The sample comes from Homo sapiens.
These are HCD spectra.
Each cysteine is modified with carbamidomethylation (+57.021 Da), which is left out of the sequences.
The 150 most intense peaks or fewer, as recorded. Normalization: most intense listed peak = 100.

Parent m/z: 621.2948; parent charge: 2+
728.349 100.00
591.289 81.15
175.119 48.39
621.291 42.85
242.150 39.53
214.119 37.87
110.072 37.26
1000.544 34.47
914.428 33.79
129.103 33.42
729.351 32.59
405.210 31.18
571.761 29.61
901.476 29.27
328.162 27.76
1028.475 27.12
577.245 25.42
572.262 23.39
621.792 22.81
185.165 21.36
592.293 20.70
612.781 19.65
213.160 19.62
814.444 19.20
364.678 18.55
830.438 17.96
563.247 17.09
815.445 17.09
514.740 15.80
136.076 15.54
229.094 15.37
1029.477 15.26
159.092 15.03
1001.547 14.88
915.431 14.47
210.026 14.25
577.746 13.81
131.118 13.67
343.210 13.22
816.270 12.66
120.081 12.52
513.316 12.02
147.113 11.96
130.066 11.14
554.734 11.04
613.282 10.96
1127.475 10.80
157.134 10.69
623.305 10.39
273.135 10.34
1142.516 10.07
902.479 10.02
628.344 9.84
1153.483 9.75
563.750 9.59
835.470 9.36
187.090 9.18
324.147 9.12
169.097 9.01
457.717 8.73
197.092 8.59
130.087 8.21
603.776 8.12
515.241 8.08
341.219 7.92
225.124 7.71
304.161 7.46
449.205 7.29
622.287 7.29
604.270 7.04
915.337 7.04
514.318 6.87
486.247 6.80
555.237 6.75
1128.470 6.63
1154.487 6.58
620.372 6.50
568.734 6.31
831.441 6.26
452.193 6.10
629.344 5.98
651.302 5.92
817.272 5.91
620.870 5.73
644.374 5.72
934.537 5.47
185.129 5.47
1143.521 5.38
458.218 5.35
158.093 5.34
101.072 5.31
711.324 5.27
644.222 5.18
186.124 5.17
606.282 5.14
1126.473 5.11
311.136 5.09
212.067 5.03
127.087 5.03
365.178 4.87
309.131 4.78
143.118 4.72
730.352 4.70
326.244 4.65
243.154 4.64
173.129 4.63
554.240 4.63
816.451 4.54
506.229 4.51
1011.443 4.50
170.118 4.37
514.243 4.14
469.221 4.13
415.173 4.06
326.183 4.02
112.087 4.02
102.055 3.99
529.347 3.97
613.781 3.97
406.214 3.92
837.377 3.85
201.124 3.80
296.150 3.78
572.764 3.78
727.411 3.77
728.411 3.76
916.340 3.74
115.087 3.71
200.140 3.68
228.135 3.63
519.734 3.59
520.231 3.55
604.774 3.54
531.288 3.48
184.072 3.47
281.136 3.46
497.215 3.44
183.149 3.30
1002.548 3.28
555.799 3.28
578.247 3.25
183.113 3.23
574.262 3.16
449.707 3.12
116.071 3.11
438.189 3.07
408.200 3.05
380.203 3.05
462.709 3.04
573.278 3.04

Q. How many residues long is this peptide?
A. The peptide is 9 residues long.

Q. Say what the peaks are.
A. 728.349: y5, 591.289: y4, 175.119: y1, 621.291: parent++, 214.119: b2, 110.072: imm(H), 914.428: y6, 729.351: y5 13C, 405.210: y3, 571.761: y8++, 328.162: b3, 1028.475: y7, 572.262: y8++ 13C, 621.792: parent++ 13C, 592.293: y4 13C, 612.781: parent-NH3++, 364.678: y5++, 563.247: y8-NH3++, 514.740: y7++, 229.094: internal NN, 1029.477: y7 13C, 159.092: imm(W), 915.431: y6 13C, 613.282: parent-NH3++ 13C, 623.305: a5, 1142.516: y8, 563.750: y8-NH3++ 13C, 324.147: internal WH, 457.717: y6++, 197.092: b2-NH3, 515.241: y7++ 13C, 304.161: y2, 449.205: y6-NH3++, 486.247: a4, 651.302: b5, 1143.521: y8 13C, 458.218: y6++ 13C, 158.093: y1-NH3, 711.324: y5-NH3, 186.124: a2, 311.136: b3-NH3, 365.178: y5++ 13C, 730.352: y5 13C2, 554.240: internal HWTE, 506.229: y7-NH3++, 1011.443: y7-NH3, 514.243: b4, 415.173: internal NNW, 112.087: imm(R-NH3), 102.055: imm(E), 613.781: parent-NH3++ 13C2, 406.214: y3 13C, 837.377: b6, 296.150: y4++, 572.764: y8++ 13C2, 497.215: b4-NH3, 574.262: y4-NH3, 449.707: y6-NH3++ 13C, 438.189: internal NWH, 573.278: y4-H2O

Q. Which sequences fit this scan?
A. VNNWHWTER 99%

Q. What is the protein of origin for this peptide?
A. Activator of 90 kDa heat shock protein ATPase homolog 1 (AHSA1, O95433), residues 22 to 30.

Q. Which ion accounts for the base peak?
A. The peak at m/z 728.349 is the ion y5, which here means the last 5 residues (HWTER), charge 1+.

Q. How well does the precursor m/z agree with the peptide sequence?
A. The calculated m/z comes out at 621.2942, for an error of +1.0 ppm.

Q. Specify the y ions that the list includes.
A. y1, y2, y3, y4, y5, y6, y7 and y8.